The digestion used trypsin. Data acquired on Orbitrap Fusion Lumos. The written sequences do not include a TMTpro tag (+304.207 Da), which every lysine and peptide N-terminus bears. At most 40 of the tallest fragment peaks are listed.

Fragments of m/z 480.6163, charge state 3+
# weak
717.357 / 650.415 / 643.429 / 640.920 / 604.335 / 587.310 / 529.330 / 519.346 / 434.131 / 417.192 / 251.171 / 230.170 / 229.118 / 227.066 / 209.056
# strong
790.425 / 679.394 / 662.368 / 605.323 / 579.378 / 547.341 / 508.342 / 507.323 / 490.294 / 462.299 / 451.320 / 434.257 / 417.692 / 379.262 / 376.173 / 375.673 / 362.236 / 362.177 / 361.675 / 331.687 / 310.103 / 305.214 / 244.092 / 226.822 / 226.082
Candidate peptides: {"EIDQAAGK": "99%"}
Modifications: only the fixed ones
Molecular formula: C50[13C]14H108N12[15N]4O20
Theoretical neutral mass: 1438.8277 Da
Error: -0.4 ppm
Explained intensity: 49%
Bonds covered: 7 of 7
Order not shown by the fragments: none
What each peak is:
y2+ 508.34
b3+ 662.37
b1+ 434.26
b2+ 547.34
y3+ 579.38
b4+ 790.43
intact tag 305.21
y1+ 451.32
int DQ 244.09
y4+ 650.42
b2-H2O+ 529.33
a2+ 519.35
int ID 229.12